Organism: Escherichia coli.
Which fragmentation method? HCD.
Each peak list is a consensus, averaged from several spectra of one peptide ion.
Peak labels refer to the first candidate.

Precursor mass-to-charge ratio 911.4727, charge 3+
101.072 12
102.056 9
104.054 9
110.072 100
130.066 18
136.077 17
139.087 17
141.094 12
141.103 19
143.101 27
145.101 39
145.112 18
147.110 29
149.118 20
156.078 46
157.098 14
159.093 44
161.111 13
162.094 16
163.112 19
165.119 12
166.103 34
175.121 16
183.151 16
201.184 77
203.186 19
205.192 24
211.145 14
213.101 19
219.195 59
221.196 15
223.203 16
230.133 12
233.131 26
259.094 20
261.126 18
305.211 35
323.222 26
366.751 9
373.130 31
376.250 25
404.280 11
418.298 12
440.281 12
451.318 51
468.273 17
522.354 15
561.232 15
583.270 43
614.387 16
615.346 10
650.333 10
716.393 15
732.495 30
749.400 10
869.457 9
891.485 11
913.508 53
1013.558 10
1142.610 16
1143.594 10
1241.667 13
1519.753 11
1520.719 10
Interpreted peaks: imm(E) 102.056; imm(M) 104.054; imm(H) 110.072; imm(Y) 136.077; imm(W) 159.093; intact tag 305.211; b1+ 376.250; y1+ 451.318; y2+ 614.387; b6+ 891.485
Best hit: [+304.2054]-AM[+15.9949]TPVAWWM[+15.9949]LHEETVYK[+304.2054]
Estimated probability: 0.90
Could also be: none
Modified residues: an iTRAQ 8-plex tag on the N-terminus, oxidation on M2, oxidation on M9 and an iTRAQ 8-plex tag on K17
Theoretical neutral mass: 2731.3963 Da
Species: Escherichia coli
Stretches of unproven order: M2-A6, W7-V15